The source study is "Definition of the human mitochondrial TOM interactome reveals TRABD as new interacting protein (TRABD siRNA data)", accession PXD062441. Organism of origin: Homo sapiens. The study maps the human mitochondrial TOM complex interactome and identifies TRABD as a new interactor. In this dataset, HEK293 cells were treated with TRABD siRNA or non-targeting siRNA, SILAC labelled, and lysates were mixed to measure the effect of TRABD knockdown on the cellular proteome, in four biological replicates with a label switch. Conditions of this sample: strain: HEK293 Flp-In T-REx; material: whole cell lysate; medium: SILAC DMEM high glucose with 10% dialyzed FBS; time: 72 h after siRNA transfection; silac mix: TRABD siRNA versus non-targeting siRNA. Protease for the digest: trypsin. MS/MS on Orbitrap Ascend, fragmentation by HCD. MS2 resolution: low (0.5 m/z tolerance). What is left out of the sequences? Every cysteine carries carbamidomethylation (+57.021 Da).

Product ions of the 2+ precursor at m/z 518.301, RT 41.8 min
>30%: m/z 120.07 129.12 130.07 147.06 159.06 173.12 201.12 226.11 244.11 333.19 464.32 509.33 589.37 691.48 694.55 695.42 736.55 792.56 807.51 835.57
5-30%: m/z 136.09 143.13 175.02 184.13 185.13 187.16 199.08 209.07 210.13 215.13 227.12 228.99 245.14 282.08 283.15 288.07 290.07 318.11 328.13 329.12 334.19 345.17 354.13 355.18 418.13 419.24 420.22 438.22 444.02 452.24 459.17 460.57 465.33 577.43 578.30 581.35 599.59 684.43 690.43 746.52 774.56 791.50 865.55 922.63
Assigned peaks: y1 = 185.13; y3 = 419.24; y5 = 589.37; y6 = 736.55; y7 = 835.57; b2 = 201.12; a2 = 173.12; y2 or b3-H2O = 282.08; prec-H2O^2 = 509.33; imm. F = 120.07
Proposed peptide: SIVFGIHPR(+10.01)
Estimated confidence: 99%
Formula: C42[13C]6H76N10[15N]4O11
Calculated mass: 1034.5901 Da
Share of listed intensity explained: 26%
Bond coverage: 5 of 8
Precursor neutral mass: 1034.587 Da
Order taken from the database: S1-I2, G5-I6, H7-P8